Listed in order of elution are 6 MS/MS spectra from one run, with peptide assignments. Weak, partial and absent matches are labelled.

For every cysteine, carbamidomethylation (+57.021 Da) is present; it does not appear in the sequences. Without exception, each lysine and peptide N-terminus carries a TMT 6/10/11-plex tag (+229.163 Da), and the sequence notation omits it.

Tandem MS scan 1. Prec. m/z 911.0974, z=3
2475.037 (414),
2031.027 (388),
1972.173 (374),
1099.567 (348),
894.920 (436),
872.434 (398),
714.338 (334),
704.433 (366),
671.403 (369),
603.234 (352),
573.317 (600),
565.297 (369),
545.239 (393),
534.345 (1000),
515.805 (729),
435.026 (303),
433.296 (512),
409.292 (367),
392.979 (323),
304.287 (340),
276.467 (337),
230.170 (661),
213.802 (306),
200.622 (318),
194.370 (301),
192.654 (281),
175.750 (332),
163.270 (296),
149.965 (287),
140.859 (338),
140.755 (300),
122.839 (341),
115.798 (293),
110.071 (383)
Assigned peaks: 110.071 immonium H, 230.170 intact tag, 433.296 y2, 515.805 b5++, 534.345 y3, 573.317 b6++, 671.403 y4, 714.338 b8++, 894.920 b12-H3PO4++
Putative peptide: GRKDDDS[+79.9663]DDESQSSHTGK
Match confidence: 80%
Next best: GRKDDDSDDES[+79.9663]QSSHTGK, 5%
Localization is not certain.
Source protein: E3 UFM1-protein ligase 1 (UFL1, O94874)
Location: 452-469

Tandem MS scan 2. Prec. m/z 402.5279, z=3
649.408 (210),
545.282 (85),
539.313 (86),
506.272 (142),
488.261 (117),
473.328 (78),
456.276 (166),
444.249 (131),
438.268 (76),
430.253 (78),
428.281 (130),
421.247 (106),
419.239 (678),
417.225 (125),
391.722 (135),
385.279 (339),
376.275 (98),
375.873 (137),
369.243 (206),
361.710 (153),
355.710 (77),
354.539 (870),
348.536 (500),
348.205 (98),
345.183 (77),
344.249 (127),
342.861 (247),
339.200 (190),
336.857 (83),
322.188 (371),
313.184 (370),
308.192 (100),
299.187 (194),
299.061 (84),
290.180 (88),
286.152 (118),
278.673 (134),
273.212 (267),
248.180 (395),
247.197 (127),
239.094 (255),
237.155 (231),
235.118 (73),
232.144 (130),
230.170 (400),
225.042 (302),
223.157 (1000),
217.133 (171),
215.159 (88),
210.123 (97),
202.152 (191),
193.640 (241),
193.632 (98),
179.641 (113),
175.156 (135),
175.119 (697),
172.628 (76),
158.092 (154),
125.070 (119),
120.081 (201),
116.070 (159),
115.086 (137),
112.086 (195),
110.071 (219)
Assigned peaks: 112.086 immonium R-NH3, 120.081 immonium F, 158.092 y1-NH3, 175.119 y1, 193.640 b1++, 210.123 y3++, 230.170 intact tag, 237.155 b2++, 322.188 y2, 345.183 b4-H3PO4++, 419.239 y3, 456.276 b2-NH3, 488.261 y4-H3PO4
Putative peptide: RSM[+15.9949]S[+79.9663]PFR
Match confidence: 90%
Next best: RS[+79.9663]M[+15.9949]SPFR, 10%
Localization is not certain.
Modified residues: oxidation on M3 and phosphorylation on S4
Formula: C45[13C]4H82N14[15N]O16PS
Calculated mass: 1204.5627 Da
Backbone bonds with an ion: 5 of 6
Source protein: Membrane-associated tyrosine- and threonine-specific cdc2-inhibitory kinase (PKMYT1, Q99640)
Location: 140-146

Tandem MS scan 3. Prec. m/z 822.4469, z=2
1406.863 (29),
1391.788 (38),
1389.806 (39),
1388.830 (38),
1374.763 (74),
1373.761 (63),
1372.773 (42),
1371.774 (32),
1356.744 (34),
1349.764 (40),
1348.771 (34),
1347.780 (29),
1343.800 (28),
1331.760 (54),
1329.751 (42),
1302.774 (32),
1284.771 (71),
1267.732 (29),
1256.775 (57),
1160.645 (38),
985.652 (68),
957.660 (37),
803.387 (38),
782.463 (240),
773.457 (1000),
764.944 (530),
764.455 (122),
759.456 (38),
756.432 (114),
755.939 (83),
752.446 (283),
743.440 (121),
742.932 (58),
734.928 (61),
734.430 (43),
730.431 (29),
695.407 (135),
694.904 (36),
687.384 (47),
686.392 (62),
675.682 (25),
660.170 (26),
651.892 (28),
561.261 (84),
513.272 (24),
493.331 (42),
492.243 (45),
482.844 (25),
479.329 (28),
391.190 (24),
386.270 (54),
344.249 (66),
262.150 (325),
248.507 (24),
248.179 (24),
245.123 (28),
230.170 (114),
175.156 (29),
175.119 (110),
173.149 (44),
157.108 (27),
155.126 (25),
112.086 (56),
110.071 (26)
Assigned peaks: 112.086 immonium R-NH3, 157.108 y1-H2O, 175.119 y1, 230.170 intact tag, 245.123 y2-NH3, 262.150 y2, 386.270 b1, 391.190 y3, 492.243 y4, 493.331 b4++, 561.261 y5-H3PO4, 773.457 p-H3PO4++, 803.387 y7-H3PO4, 957.660 a4, 985.652 b4, 1160.645 y8-H3PO4, 1284.771 b7-H3PO4
Putative peptide: RKLES[+79.9663]TESR
Match confidence: 95%
Modified residues: phosphorylation on S5
Formula: C60[13C]8H121N18[15N]2O24P
Calculated mass: 1642.8809 Da
Backbone bonds with an ion: 6 of 8
Source protein: Prelamin-A/C (LMNA, P02545)
Location: 419-427

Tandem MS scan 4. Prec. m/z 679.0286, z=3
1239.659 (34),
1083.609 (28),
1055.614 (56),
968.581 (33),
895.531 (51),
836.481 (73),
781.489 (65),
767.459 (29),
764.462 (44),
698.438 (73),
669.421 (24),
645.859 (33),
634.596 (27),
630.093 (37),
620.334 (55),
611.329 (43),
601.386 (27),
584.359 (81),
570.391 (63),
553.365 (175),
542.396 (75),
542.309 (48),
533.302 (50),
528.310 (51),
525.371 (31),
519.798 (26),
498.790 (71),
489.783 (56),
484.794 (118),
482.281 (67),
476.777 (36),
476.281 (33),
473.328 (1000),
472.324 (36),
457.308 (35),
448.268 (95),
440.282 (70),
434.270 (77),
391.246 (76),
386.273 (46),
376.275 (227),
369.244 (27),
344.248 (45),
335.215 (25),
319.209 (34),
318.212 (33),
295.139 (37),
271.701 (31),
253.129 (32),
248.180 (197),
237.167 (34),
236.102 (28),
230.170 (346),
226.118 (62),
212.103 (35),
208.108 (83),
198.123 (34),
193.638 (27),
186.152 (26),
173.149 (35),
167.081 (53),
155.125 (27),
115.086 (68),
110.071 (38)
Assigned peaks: 193.638 b1++, 198.123 int(PQ-CO), 212.103 int(PN), 226.118 int(PQ), 230.170 intact tag, 237.167 y2++, 376.275 y1, 386.273 b1, 391.246 b5++, 440.282 b2-NH3, 448.268 b6++, 457.308 b2, 473.328 y2, 489.783 b7-H2O++, 498.790 b7++, 533.302 b8-H2O++, 542.309 b8++, 542.396 a3, 553.365 b3-NH3, 570.391 b3, 584.359 y3-NH3, 601.386 y3, 620.334 b10-H3PO4++, 698.438 y4, 764.462 b5-NH3, 767.459 y5-H3PO4, 781.489 b5, 895.531 b6, 1055.614 a8, 1083.609 b8, 1239.659 b10-H3PO4
Putative peptide: RALPNNTSSS[+79.9663]PQPK
Match confidence: 75%
Next best: RALPNNTSS[+79.9663]SPQPK, 20%
Localization is not certain.
Source protein: Cellular tumor antigen p53 (TP53, P04637)
Location: 306-319

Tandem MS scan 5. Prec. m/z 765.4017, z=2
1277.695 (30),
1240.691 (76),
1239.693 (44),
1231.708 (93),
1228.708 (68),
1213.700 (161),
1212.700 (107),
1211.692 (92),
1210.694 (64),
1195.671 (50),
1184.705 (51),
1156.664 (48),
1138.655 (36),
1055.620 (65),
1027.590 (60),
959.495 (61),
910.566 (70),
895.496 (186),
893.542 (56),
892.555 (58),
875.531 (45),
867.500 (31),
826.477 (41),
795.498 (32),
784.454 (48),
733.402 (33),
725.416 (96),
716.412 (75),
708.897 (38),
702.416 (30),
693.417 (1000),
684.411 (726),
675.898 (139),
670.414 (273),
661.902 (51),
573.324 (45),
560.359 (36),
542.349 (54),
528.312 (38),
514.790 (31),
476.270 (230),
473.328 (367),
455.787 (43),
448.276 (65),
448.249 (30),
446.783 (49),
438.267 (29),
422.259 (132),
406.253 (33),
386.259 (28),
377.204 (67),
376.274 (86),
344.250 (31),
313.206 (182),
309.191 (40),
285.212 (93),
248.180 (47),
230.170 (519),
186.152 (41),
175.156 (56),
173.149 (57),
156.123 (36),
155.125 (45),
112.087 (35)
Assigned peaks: 112.087 immonium R-NH3, 230.170 intact tag, 376.274 y1, 377.204 b1, 446.783 y6-H3PO4++, 473.328 y2, 476.270 b2-CH4SO, 528.312 y7-H3PO4++, 542.349 y3-H3PO4, 573.324 b3-CH4SO, 716.412 p-H3PO4++, 733.402 p-CH4SO++, 795.498 y5-H3PO4, 826.477 b5-CH4SO, 892.555 y6-H3PO4, 959.495 b6-H3PO4, 1055.620 y7-H3PO4
Putative peptide: M[+15.9949]YPPRS[+79.9663]PK
Match confidence: 90%
Modified residues: oxidation on M1 and phosphorylation on S6
Formula: C60[13C]8H111N14[15N]2O19PS
Calculated mass: 1528.7879 Da
Backbone bonds with an ion: 3 of 7
Source protein: Ataxin-2-like protein (ATXN2L, Q8WWM7)
Location: 444-451

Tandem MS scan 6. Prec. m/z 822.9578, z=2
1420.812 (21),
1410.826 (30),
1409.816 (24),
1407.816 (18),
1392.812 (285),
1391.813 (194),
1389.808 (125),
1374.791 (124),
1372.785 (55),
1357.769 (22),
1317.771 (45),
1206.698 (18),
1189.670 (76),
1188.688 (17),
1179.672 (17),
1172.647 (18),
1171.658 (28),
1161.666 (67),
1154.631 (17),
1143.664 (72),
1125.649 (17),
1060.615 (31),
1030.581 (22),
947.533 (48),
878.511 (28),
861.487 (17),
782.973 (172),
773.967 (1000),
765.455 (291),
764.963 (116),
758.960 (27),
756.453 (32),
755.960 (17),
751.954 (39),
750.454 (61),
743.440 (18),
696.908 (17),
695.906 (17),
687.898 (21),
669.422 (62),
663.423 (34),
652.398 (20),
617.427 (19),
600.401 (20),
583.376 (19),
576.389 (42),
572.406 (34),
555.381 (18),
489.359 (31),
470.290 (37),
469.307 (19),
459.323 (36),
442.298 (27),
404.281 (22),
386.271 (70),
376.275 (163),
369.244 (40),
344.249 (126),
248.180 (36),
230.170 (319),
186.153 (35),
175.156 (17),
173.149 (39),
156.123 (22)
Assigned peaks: 230.170 intact tag, 376.275 y1, 386.271 b1, 459.323 a2, 469.307 b2-H2O, 470.290 b2-NH3, 489.359 y2, 572.406 a3, 576.389 y3, 583.376 b3-NH3, 600.401 b3, 663.423 y4, 669.422 b4-H3PO4, 750.454 y5, 773.967 p-H3PO4++, 861.487 y6-NH3, 878.511 y6, 947.533 y7-H3PO4, 1060.615 y8-H3PO4, 1161.666 y9-H3PO4, 1171.658 b9-H3PO4
Putative peptide: RTIS[+79.9663]QSSSLK
Match confidence: 99%
Modified residues: phosphorylation on S4
Formula: C61[13C]8H124N17[15N]2O24P
Calculated mass: 1643.9013 Da
Backbone bonds with an ion: 8 of 9
Source protein: AF4/FMR2 family member 4 (AFF4, Q9UHB7)
Location: 833-842

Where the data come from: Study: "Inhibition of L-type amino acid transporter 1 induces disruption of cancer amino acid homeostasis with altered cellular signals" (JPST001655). Sample species: Homo sapiens. Tryptic phosphopeptides enriched by Fe(III)-IMAC, TMT 10-plex labeled, mixed, high pH C18 fractionated; nano LC-MS/MS on Q Exactive, MS2-based TMT quantitation. Sample details: material: biliary tract cancer cells; strain: KKU-100; time: 15 min; extract: Fe(III)-IMAC phosphopeptide enrichment. The proteins underwent trypsin digestion. Acquired on Q Exactive.